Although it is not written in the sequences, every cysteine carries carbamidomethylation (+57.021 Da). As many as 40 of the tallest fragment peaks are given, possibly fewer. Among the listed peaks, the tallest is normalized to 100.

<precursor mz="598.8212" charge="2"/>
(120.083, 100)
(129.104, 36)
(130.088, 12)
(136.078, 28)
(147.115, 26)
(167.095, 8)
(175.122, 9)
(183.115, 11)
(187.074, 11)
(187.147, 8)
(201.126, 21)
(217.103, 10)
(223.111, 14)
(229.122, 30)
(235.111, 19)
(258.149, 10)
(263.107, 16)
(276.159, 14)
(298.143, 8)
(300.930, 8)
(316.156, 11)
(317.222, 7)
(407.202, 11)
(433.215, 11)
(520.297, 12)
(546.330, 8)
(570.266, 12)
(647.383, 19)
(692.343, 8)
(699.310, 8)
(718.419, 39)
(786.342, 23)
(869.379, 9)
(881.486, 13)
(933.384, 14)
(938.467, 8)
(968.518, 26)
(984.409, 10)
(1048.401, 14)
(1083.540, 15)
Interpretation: LDSYATTQGLK
Confidence: almost certain
Modified residues: none; Molecular formula: C52H85N13O19; Calculated monoisotopic mass: 1195.6085 Da; Precursor mass error: +16.2 ppm; Intensity explained: 44%; Backbone bonds with an ion: 8 of 10; Precursor neutral mass: 1195.628 Da
Peaks accounted for: y1-H2O at 129.104, y1-NH3 at 130.088, Y immonium at 136.078, y1 at 147.115, a2 at 201.126, b2 at 229.122, b3-H2O at 298.143, b3 at 316.156, y3 at 317.222, y5 at 546.330, y6 at 647.383, y7 at 718.419, y8 at 881.486, y9 at 968.518, y10 at 1083.540
Probable co-eluting peptide: FDM(ox)SEYMEK (2+), giving b2 at 263.107, y2 at 276.159, y3 at 407.202, y4 at 570.266, y5 at 699.310, y6 at 786.342, y7 at 933.384

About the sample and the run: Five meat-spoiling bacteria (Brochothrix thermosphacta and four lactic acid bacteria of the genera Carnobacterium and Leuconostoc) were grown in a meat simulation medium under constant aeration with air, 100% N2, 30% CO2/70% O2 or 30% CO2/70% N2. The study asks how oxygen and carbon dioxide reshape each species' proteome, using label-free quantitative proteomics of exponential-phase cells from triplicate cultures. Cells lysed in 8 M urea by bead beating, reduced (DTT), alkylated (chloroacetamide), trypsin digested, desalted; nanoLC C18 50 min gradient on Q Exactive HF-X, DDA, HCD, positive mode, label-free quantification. Conditions of this sample: material: bacterial cells; medium: meat simulation medium; time: exponential growth phase. Proteolytic enzyme: trypsin. Acquisition: HCD on Q Exactive HF-X.